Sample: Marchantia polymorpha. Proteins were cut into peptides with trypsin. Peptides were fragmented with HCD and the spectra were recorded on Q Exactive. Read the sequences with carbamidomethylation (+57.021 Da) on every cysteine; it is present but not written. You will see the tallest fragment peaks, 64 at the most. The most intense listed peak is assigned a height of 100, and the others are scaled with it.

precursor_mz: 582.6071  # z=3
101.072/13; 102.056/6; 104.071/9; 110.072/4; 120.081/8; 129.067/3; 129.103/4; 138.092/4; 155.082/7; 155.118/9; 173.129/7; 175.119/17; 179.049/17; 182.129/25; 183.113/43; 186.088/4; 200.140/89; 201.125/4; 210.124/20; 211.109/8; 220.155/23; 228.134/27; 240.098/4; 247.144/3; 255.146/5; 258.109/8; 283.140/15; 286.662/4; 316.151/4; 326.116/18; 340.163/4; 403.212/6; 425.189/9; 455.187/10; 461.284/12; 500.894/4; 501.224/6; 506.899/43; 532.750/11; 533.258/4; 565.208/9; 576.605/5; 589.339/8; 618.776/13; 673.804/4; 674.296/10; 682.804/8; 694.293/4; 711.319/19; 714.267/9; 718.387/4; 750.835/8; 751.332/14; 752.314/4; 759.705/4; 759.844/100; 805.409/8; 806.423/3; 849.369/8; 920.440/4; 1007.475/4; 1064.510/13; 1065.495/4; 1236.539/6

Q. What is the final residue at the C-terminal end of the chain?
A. Arginine [R].

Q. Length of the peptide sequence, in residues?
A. Residues: 17.

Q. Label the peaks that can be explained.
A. 175.119 y1 | 461.284 y4 | 589.339 y5 | 718.387 y6 | 805.409 y7 | 403.212 y7^2 | 920.440 y8 | 1007.475 y9 | 1064.510 y10 | 532.750 y10^2 | 1236.539 y12 | 618.776 y12^2 | 682.804 y13^2 | 711.319 y14^2 | 759.844 y15^2 | 506.899 y15^3 | 228.134 b2 | 286.662 y5-NH3^2 | 673.804 y13-H2O^2 | 674.296 y13-NH3^2 | 750.835 y15-H2O^2 | 751.332 y15-NH3^2 | 210.124 b2-H2O | 211.109 b2-NH3 | 101.072 a1 | 200.140 a2 | 576.605 parent-H2O^3 | 155.082 internal PG | 186.088 internal GQ | 240.098 internal EQ-H2O | 258.109 internal EQ | 283.140 internal PGQ | 340.163 internal PGQG | 455.187 internal PGQGD | 102.056 imm(E)

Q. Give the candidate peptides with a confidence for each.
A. QVPGQGDGSDSEQSAKR
Conf.: 99%